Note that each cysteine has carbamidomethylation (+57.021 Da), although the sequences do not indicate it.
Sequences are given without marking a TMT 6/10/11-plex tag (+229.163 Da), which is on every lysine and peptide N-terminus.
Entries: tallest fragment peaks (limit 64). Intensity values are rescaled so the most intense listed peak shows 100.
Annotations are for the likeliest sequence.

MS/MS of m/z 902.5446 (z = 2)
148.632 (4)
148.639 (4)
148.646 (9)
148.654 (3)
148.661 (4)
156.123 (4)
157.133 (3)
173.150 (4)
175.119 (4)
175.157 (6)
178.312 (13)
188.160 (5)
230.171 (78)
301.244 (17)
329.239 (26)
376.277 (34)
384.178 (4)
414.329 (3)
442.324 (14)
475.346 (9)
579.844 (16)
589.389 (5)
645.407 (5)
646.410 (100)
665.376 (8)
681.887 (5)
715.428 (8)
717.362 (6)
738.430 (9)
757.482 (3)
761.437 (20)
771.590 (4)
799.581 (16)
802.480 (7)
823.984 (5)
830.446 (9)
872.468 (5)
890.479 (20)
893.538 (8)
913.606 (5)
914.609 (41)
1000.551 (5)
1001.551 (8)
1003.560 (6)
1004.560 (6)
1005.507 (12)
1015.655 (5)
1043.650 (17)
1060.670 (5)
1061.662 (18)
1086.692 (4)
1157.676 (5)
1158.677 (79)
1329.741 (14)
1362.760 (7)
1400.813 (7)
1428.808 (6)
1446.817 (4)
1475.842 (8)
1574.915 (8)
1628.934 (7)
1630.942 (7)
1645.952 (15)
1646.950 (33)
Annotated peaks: 230.17 -> cleaved tag | 301.24 -> a1 | 329.24 -> b1 | 376.28 -> y1 | 414.33 -> a2 | 442.32 -> b2 | 475.35 -> y2 | 579.84 -> b6++ | 589.39 -> y3 | 646.41 -> y4 | 665.38 -> b8++ | 681.89 -> y8++ | 717.36 -> internal KDEN[+0.9840] | 738.43 -> y9++ | 761.44 -> y5 | 771.59 -> a3 | 799.58 -> b3 | 872.47 -> y6-H2O | 890.48 -> y6 | 893.54 -> p-H2O++ | 914.61 -> b4 | 1005.51 -> y7 | 1015.66 -> a5 | 1043.65 -> b5 | 1158.68 -> b6 | 1329.74 -> b8 | 1362.76 -> y8 | 1400.81 -> a9 | 1428.81 -> b9 | 1475.84 -> y9
Putative peptide: VIKDEN[+0.9840]GNVK
Estimated confidence: 99%
Other contenders: n/a
Mods: deamidation on N6; Formula: C71[13C]12H141N16[15N]3O24; Theoretical neutral mass: 1803.0710 Da; Error: +2.0 ppm; Share of listed intensity explained: 71%; Backbone bonds with an ion: 9 of 9; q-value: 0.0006; Neutral mass: 1803.075 Da

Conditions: Origin (species): Arabidopsis thaliana. Sample conditions: strain: Col-4; material: seedlings; genotype: wild type; medium: half-strength Murashige and Skoog, 1% sucrose, agar; fraction: 5. Proteins were cut into peptides with trypsin. Fragment spectra were generated by HCD and measured on Orbitrap Fusion Lumos.